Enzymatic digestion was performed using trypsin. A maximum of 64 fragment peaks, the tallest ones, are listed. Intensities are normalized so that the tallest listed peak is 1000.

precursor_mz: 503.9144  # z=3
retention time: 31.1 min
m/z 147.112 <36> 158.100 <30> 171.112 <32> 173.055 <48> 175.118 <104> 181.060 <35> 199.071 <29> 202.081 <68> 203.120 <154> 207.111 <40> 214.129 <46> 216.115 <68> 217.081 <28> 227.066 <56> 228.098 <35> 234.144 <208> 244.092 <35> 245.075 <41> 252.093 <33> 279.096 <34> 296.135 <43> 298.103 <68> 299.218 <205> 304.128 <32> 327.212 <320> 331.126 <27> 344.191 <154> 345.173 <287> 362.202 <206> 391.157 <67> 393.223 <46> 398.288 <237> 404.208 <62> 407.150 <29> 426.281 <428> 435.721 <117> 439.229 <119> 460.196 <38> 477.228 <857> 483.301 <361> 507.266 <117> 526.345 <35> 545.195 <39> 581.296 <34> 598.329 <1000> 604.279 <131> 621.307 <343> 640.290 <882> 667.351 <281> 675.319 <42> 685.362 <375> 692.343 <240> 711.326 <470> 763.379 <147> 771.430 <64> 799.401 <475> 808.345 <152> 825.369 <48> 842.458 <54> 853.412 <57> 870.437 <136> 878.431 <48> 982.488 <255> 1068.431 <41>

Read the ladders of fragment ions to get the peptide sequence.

The precursor ion at m/z 503.9144 carries charge 3+, so its neutral mass is 1508.721 Da.

From the C-terminus, the y series, with water plus one proton (19.018) as its origin:
y1 147.112: +128.094 = K
y2 234.144: +87.032 = S
y3 362.202: +128.058 = Q
y4 477.228: +115.026 = D
y5 640.290: +163.062 = Y
y6 711.326: +71.036 = A
y7 825.369: +114.043 = N
Gap from the last y ion to MH+: 684.36 = an unread stretch

b series, read from the N-terminus, beginning at a proton (1.007):
b2 214.129: +213.122 = tentatively G + R, or N + V, order unknown
b3 327.212: +113.083 = L/I
b4 426.281: +99.069 = V
b5 483.301: +57.020 = G
b6 598.329: +115.028 = D
b7 685.362: +87.033 = S
b8 799.401: +114.039 = N
b9 870.437: +71.036 = A

What the steps support is [213.122]LVGDSNAYDQSK; they leave the rest open. I and L are not distinguished.

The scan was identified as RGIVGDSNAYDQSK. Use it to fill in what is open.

213.122 = RG (calculated 213.123)
Total: 1508.722 Da calculated, 1508.721 Da from the precursor.

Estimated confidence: 0.99
Fragment matches: 147.112 [y1], 171.112 [internal GI], 173.055 [internal GD], 202.081 [internal SN], 214.129 [b2], 234.144 [y2], 244.092 [internal DQ], 279.096 [internal YD], 299.218 [a3], 327.212 [b3], 331.126 [internal DQS], 344.191 [y3-H2O], 345.173 [y3-NH3], 362.202 [y3], 398.288 [a4], 426.281 [b4], 435.721 [b9++], 460.196 [y4-NH3], 477.228 [y4], 483.301 [b5], 581.296 [b6-NH3], 598.329 [b6], 640.290 [y5], 667.351 [b7-H2O], 685.362 [b7], 711.326 [y6], 799.401 [b8], 808.345 [y7-NH3], 825.369 [y7], 853.412 [b9-NH3], 870.437 [b9]
Probably mixed in: EDAANNFAR/2 at m/z 504.23, with 175.118 [y1], 245.075 [b2], 393.223 [y3], 507.266 [y4], 621.307 [y5], 692.343 [y6], 763.379 [y7]